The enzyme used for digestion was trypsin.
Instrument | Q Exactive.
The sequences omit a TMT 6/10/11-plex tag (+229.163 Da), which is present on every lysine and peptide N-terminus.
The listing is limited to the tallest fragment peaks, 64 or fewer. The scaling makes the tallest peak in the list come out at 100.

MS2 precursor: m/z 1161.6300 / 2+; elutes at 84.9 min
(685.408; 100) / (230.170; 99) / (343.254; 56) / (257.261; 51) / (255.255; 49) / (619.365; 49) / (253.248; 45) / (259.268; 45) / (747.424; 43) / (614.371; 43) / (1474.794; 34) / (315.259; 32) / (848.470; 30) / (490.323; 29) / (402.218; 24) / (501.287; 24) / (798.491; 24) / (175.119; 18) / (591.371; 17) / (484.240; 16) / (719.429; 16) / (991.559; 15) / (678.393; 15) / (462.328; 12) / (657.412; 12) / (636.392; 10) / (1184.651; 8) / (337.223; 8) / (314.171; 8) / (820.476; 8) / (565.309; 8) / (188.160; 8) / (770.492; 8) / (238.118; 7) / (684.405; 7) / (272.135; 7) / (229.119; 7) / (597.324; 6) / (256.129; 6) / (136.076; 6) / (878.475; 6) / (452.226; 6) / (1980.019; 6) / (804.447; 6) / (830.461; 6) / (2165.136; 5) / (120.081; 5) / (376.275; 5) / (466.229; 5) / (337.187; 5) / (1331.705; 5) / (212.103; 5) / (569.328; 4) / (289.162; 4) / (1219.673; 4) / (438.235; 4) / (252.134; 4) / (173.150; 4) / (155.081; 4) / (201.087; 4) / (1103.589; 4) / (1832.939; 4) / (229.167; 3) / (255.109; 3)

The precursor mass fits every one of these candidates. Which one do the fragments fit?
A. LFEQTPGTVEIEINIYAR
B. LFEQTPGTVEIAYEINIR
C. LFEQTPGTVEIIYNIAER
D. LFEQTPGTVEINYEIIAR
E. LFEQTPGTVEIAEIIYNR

E.

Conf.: almost certain
Peaks accounted for: imm(F) 120.081, imm(Y) 136.076, y1 175.119, cleaved tag 230.170, internal-TPG-H2O 238.118, internal-TPG 256.129, y2-NH3 272.135, y2 289.162, internal-EIA 314.171, a1 315.259, b1 343.254, y3 452.226, a2 462.328, internal-PGTVE 484.240, b2 490.323, y4 565.309, a3 591.371, internal-PGTVEI 597.324, b3 619.365, y5 678.393, a4 719.429, b4 747.424, a5 820.476, b5-H2O 830.461, b5 848.470, y7 878.475, y8 991.559, b8 1103.589, b9-H2O 1184.651, y10 1219.673, b10 1331.705, y13 1474.794, y16 1832.939, y17 1980.019